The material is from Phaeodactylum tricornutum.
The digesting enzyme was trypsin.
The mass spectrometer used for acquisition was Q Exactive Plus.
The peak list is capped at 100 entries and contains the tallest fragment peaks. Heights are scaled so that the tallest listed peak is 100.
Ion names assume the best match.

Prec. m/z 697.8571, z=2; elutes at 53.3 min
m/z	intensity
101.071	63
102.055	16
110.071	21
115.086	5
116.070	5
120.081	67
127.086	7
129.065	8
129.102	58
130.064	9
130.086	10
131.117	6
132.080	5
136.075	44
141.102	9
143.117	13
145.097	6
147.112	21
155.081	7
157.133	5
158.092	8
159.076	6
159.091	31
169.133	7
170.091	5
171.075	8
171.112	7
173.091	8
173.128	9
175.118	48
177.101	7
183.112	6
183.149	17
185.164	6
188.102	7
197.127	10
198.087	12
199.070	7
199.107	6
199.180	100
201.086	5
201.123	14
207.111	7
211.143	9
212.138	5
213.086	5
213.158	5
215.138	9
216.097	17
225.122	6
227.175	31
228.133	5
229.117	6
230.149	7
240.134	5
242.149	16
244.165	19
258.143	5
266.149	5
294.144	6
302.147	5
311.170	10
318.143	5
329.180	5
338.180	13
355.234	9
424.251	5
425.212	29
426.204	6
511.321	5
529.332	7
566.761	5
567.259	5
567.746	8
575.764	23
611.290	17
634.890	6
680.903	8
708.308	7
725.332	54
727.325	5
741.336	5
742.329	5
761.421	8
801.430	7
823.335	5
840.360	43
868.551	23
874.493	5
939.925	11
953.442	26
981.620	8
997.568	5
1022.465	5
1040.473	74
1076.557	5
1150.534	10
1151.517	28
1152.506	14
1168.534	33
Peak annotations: 175.118 = y1 | 338.180 = y2 | 425.212 = y3 | 611.290 = y4 | 725.332 = y5 | 840.360 = y6 | 953.442 = y7 | 1040.473 = y8 | 1168.534 = y9 | 227.175 = b2 | 355.234 = b3 | 158.092 = y1-17 | 708.308 = y5-17 | 823.335 = y6-17 | 1022.465 = y8-18 | 575.764 = y9-18^2+ | 424.251 = b4-18 | 199.180 = a2 | 173.128 = int(SL-28) | 183.112 = int(SL-18) | 188.102 = int(QS-28) | 198.087 = int(QS-18) | 201.123 = int(SL) | 216.097 = int(QS) | 229.117 = int(LD) | 242.149 = int(LQ) | 311.170 = int(LQS-18) | 329.180 = int(LQS) | 101.071 = Imm-Q | 136.075 = Imm-Y | 159.091 = Imm-W
Call: LLQSLDNWSYR 0.99
Modified residues: none
Calculated monoisotopic mass: 1393.6990 Da
Error: +0.5 ppm
Share of listed intensity explained: 53%
Bond coverage: 9 of 10
From protein: Cytochrome c biogenesis protein CcsA (ccsA, A0A6B9XSK3)
Organism: Phaeodactylum tricornutum
Neutral mass: 1393.700 Da
Order taken from the database: none